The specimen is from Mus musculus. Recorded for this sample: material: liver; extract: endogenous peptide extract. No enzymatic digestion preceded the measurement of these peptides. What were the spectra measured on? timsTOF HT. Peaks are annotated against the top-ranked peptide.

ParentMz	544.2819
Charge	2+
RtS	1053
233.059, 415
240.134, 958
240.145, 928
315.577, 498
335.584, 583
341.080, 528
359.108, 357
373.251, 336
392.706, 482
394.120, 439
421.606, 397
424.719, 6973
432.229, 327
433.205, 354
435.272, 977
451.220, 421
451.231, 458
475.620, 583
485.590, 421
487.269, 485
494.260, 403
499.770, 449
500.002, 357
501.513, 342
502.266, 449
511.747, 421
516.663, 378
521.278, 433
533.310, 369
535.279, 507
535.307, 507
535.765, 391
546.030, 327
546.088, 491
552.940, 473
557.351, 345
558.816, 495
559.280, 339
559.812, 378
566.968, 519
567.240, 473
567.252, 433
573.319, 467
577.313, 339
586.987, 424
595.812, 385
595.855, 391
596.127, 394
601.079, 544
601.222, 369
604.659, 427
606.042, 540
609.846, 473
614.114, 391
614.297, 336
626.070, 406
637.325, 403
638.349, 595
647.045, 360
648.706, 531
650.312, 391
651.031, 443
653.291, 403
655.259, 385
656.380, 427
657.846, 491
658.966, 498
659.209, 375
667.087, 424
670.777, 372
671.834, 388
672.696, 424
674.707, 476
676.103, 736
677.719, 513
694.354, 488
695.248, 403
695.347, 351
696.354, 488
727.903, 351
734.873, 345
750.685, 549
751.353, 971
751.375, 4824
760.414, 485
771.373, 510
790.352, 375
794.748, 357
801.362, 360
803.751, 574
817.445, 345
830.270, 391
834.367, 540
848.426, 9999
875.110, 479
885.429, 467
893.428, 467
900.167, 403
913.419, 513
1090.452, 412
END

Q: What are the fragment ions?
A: y8 at 848.426 | y8++ at 424.719 | y7 at 751.375 | y3 at 435.272 | b2 at 240.134 | prec-H2O++ at 535.279 | y6 at 694.354 | b5 at 451.231 | y5 at 637.325 | b7 at 653.291 | prec-NH3++ at 535.765

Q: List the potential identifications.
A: {"(-17.03)-QKPGGSDFLR": 0.99}

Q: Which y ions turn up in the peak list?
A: y3, y5, y6, y7 and y8.

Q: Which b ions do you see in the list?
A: b2, b5 and b7.